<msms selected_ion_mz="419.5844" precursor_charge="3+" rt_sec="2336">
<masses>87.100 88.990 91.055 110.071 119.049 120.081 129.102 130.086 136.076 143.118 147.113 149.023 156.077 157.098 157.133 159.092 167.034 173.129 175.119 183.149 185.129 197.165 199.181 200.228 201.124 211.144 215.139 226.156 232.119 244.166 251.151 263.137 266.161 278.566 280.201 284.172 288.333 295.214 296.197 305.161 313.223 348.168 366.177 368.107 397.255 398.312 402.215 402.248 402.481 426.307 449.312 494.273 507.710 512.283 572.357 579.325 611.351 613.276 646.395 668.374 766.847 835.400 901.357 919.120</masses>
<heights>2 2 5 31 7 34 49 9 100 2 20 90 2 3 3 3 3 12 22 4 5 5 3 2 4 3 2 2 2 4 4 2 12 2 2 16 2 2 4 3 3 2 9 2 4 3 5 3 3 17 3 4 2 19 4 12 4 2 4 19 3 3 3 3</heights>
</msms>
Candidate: KLALYGVDLHK (firm)
PTMs: none
Theoretical neutral mass: 1255.7289 Da
Cleavages seen: 8 of 10
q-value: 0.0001
Measured neutral mass: 1255.731 Da
Order not fixed by the main ion series: K1-A3
Annotated peaks: 136.076 = imm(Y), 129.102 = y_1-H2O, 110.071 = imm(H), 147.113 = y_1, 668.374 = y_6, 512.283 = y_4, 426.307 = b_4, 284.172 = y_2, 266.161 = y_2-H2O, 366.177 = int DLH, 130.086 = y_1-NH3, 185.129 = int LA, 251.151 = int LH, 646.395 = b_6, 397.255 = y_3, 494.273 = y_4-H2O, 611.351 = y_5, 296.197 = b_3-NH3, 157.133 = int LA-CO, 313.223 = b_3, 398.312 = a_4, 157.098 = int GV, 295.214 = b_3-H2O

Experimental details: This one is from Schistosoma mansoni. Sample details: material: esophageal fragment; time: adult, 45 days after mouse infection. Cleaved with trypsin.